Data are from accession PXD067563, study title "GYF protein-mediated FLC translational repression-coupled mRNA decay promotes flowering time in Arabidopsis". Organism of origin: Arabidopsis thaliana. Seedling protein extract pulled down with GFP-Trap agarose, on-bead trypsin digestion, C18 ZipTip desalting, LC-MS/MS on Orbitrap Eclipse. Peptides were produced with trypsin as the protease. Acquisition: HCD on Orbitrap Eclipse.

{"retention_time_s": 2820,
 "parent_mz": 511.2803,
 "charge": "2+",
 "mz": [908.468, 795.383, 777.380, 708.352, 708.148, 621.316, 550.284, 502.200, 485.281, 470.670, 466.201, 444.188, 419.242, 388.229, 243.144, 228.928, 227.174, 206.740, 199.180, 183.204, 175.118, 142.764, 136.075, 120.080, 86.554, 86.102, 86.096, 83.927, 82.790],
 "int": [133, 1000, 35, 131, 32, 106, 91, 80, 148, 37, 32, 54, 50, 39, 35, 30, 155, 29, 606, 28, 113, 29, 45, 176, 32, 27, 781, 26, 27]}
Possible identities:
  LLSSAMMLR (99%)
PTMs: none
Monoisotopic mass: 1020.5460 Da
Precursor error: +0.0 ppm
Cleavages seen: 7 of 8
Stretches of unproven order: M7-L8
Fragment matches:
- 86.096: Imm-L/I
- 175.118: y1
- 199.180: a2
- 227.174: b2
- 419.242: y3
- 550.284: y4
- 621.316: y5
- 708.352: y6
- 777.380: y7-H2O
- 795.383: y7
- 908.468: y8